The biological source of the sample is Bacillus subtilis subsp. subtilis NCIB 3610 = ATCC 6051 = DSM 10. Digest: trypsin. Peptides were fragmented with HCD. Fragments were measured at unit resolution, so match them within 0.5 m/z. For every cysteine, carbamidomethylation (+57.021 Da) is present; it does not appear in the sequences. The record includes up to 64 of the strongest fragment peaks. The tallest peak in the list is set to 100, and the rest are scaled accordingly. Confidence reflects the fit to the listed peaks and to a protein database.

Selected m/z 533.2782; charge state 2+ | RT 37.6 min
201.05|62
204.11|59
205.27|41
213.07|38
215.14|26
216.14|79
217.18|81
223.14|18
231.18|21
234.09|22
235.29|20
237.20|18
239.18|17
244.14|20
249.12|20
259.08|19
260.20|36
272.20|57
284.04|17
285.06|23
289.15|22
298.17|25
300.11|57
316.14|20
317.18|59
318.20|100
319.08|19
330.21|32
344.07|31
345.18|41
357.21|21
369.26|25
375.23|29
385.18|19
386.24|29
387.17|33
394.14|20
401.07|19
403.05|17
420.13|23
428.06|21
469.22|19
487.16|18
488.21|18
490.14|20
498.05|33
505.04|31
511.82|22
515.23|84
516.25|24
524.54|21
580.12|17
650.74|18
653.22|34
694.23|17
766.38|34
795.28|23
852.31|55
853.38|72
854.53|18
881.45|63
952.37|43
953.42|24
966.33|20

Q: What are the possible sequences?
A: IADIYDDLK [99%]

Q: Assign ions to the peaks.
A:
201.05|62 n/a
204.11|59 n/a
205.27|41 n/a
213.07|38 n/a
215.14|26 n/a
216.14|79 n/a
217.18|81 n/a
223.14|18 n/a
231.18|21 n/a
234.09|22 n/a
235.29|20 n/a
237.20|18 n/a
239.18|17 n/a
244.14|20 n/a
249.12|20 n/a
259.08|19 n/a
260.20|36 y2
272.20|57 a3
284.04|17 n/a
285.06|23 n/a
289.15|22 n/a
298.17|25 n/a
300.11|57 b3
316.14|20 n/a
317.18|59 n/a
318.20|100 n/a
319.08|19 n/a
330.21|32 n/a
344.07|31 n/a
345.18|41 n/a
357.21|21 y3-H2O
369.26|25 n/a
375.23|29 y3
385.18|19 a4
386.24|29 n/a
387.17|33 n/a
394.14|20 n/a
401.07|19 n/a
403.05|17 n/a
420.13|23 n/a
428.06|21 n/a
469.22|19 n/a
487.16|18 n/a
488.21|18 n/a
490.14|20 y4
498.05|33 n/a
505.04|31 n/a
511.82|22 n/a
515.23|84 n/a
516.25|24 n/a
524.54|21 parent-H2O++
580.12|17 n/a
650.74|18 n/a
653.22|34 y5
694.23|17 n/a
766.38|34 y6
795.28|23 n/a
852.31|55 n/a
853.38|72 n/a
854.53|18 n/a
881.45|63 y7
952.37|43 y8
953.42|24 y8 isotope
966.33|20 n/a

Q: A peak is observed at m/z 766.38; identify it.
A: Peak m/z 766.38 -> y6: the last 6 residues (IYDDLK), charge 1+.